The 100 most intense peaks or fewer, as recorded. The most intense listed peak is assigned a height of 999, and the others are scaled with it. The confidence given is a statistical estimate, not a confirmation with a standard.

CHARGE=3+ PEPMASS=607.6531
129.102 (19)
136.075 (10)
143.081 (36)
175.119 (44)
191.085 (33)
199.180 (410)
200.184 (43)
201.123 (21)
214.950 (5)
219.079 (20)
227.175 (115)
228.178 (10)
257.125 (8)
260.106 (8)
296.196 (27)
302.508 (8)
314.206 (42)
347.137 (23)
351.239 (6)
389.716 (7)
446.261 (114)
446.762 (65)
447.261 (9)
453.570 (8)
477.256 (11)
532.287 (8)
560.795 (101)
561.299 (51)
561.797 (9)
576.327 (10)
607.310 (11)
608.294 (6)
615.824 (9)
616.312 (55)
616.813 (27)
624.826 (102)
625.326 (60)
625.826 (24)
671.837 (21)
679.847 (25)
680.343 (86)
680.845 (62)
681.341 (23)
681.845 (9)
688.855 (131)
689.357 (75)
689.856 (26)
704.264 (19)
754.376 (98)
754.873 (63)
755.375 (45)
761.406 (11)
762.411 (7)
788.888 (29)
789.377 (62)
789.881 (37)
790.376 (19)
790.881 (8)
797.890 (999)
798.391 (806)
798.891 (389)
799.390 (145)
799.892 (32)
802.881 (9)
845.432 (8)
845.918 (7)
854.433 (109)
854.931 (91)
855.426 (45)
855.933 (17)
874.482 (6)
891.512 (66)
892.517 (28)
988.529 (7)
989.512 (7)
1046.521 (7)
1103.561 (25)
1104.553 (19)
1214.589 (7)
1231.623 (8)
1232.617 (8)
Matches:
1. IISMQQGGDLGQVYRR (prob. 0.99)
Elemental formula: C77H129N25O24S | Precursor error: +0.6 ppm | Cleavages seen: 10 of 15 | Neutral mass: 1819.937 Da
Interpreted peaks: y(1) +R = 175.119; y(6) 2+ = 389.716; y(7) +L = 891.512; y(7) 2+ = 446.261; y(9) 2+ +GD = 532.287; y(10) 2+ +G = 560.795; y(11) 2+ +Q = 624.826; y(12) 2+ +Q = 688.855; y(13) 2+ +M = 754.376; y(14) 2+ +S = 797.890; y(15) 2+ +I = 854.433; b(2) +II = 227.175; b(3) +S = 314.206; y(3)-NH3 = 477.256; y(4)-NH3 = 576.327; y(6)-NH3 = 761.406; y(7)-NH3 = 874.482; y(8)-H2O = 988.529; y(8)-NH3 = 989.512; y(10)-NH3 = 1103.561; y(11)-NH3 = 1231.623; y(11)-H2O 2+ = 615.824; y(11)-NH3 2+ = 616.312; y(12)-H2O 2+ = 679.847; y(12)-NH3 2+ = 680.343; y(14)-H2O 2+ = 788.888; y(14)-NH3 2+ = 789.377; y(15)-H2O 2+ = 845.432; y(15)-NH3 2+ = 845.918; b(3)-H2O = 296.196; a(2) = 199.180; SM-CO internal = 191.085; IS internal = 201.123; SM internal = 219.079; QQ internal = 257.125; MQ internal = 260.106; SMQ internal = 347.137; Imm-Y = 136.075; a(2) iso1 = 200.184; b(2) iso1 = 228.178; y(7) 2+ iso1 = 446.762; y(7) 2+ iso2 = 447.261; y(10) 2+ iso1 = 561.299; y(10) 2+ iso2 = 561.797; y(11)-NH3 2+ iso1 = 616.813; y(11) 2+ iso1 = 625.326; y(11) 2+ iso2 = 625.826; y(12)-NH3 2+ iso1 = 680.845; y(12)-NH3 2+ iso2 = 681.341; y(12)-NH3 2+ iso3 = 681.845; y(12) 2+ iso1 = 689.357; y(12) 2+ iso2 = 689.856; y(13) 2+ iso1 = 754.873; y(13) 2+ iso2 = 755.375; y(6)-NH3 iso1 = 762.411; y(14)-NH3 2+ iso1 = 789.881; y(14)-NH3 2+ iso2 = 790.376; y(14)-NH3 2+ iso3 = 790.881; y(14) 2+ iso1 = 798.391; y(14) 2+ iso2 = 798.891; y(14) 2+ iso3 = 799.390; y(15) 2+ iso1 = 854.931; y(15) 2+ iso2 = 855.426; y(15) 2+ iso3 = 855.933; y(7) iso1 = 892.517; y(11)-NH3 iso1 = 1232.617

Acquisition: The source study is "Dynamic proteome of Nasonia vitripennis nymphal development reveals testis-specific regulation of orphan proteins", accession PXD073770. The sample derives from Nasonia vitripennis. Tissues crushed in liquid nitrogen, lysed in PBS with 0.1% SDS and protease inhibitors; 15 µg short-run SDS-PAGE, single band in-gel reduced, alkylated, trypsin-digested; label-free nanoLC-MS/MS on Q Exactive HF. The peptides result from digestion with trypsin. Spectrometer: Q Exactive HF.